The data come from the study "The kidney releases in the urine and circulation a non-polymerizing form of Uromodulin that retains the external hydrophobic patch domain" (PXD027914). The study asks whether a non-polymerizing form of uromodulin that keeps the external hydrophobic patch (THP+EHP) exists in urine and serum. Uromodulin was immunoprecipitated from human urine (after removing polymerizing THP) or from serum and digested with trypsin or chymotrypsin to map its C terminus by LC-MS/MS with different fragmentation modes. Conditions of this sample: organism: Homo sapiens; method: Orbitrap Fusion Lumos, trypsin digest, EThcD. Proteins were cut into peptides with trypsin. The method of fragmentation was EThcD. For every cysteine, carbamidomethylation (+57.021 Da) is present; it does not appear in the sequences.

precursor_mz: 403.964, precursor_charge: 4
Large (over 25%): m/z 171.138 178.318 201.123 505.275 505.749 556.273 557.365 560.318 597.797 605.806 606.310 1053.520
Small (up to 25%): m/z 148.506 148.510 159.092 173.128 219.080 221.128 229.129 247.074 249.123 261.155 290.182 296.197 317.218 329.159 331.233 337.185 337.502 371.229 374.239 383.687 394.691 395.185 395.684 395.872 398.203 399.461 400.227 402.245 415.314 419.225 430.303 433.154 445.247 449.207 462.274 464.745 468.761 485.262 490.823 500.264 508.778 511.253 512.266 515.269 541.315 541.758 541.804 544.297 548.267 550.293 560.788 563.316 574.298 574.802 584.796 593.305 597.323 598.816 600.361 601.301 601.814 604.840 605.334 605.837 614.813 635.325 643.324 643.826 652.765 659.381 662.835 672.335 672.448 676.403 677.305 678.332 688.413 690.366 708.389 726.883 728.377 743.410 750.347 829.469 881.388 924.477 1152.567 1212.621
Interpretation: SGKEELFKYEGGLR, probability 0.99
Formula: C72H113N19O23
Bonds covered: 10 of 13
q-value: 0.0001
Order not shown by the fragments: S1-G2, F7-K8, G12-L13
Matched peaks: 468.761 (c8^2), 662.835 (z11^2), 728.377 (c13^2), 548.267 (c5), 419.225 (c4), 678.332 (z6), 290.182 (c3), 550.293 (c9^2), 614.813 (c10^2), 399.461 (precursor-H2O^4), 485.262 (y8^2), 643.826 (c11^2 M+1), 597.323 (y10-H2O^2), 643.324 (c11^2), 402.245 (y4), 515.269 (z5), 726.883 (z12^2), 541.804 (y9^2)